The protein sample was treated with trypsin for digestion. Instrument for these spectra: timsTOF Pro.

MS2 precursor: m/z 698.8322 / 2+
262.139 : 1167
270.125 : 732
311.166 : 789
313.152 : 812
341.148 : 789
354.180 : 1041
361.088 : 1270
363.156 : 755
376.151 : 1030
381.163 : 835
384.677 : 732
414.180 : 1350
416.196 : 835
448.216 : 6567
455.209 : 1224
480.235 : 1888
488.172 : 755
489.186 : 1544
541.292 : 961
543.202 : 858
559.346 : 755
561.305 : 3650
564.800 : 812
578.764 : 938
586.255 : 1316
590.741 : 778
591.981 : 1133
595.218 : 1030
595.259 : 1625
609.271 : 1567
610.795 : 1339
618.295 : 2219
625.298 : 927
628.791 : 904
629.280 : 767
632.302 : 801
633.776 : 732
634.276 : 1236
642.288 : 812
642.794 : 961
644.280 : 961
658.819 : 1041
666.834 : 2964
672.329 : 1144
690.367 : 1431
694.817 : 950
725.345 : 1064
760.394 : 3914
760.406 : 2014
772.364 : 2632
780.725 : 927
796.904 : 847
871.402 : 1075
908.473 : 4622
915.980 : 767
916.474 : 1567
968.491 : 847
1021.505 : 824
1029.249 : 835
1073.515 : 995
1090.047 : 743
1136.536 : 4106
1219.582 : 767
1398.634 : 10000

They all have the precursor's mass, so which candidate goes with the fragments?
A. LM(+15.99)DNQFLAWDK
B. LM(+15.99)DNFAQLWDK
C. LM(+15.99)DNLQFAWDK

Which one? B, LM(+15.99)DNFAQLWDK.

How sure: 0.99
Peak assignments:
  262.139 y2
  448.216 y3
  561.305 y4
  760.394 y6
  1021.505 y8
  1136.536 y9
  642.288 y10++
  376.151 b3
  672.329 y5-NH3
  633.776 y10-NH3++
  772.364 b7-CH4SO
  666.834 precursor-CH4SO++
  642.794 y10++ 13C